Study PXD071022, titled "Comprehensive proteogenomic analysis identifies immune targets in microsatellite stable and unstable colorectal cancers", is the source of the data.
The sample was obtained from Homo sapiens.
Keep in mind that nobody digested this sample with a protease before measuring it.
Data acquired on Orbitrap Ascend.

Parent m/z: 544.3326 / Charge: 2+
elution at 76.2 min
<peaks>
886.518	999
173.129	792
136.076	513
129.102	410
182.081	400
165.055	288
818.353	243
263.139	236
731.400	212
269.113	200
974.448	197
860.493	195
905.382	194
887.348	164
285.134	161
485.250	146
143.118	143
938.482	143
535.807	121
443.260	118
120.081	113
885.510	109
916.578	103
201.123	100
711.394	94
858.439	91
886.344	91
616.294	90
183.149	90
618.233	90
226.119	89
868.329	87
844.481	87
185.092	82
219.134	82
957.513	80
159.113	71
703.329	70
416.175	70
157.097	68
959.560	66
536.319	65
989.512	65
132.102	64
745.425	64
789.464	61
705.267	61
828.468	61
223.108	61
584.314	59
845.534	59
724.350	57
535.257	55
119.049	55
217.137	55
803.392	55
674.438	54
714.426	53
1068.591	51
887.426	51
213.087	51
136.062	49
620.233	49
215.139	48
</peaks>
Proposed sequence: KVLELMNKL [0.90]
Monoisotopic mass: 1086.6471 Da; Error: +3.3 ppm; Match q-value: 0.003; From protein: Nuclear pore complex protein Nup93 (NUP93, Q8N1F7); Taxon: Homo sapiens
Marked peaks: y1 132.102 | b6 714.426 | b7 828.468 | y7 860.493 | y8 959.560
Another precursor seems to contribute: SIFHMSDSY (2+, m/z 543.73): y1 182.081 | b2 201.123 | y2 269.113 | b4 485.250 | b5 616.294 | b6 703.329 | b7 818.353 | y7 886.344 | b8 905.382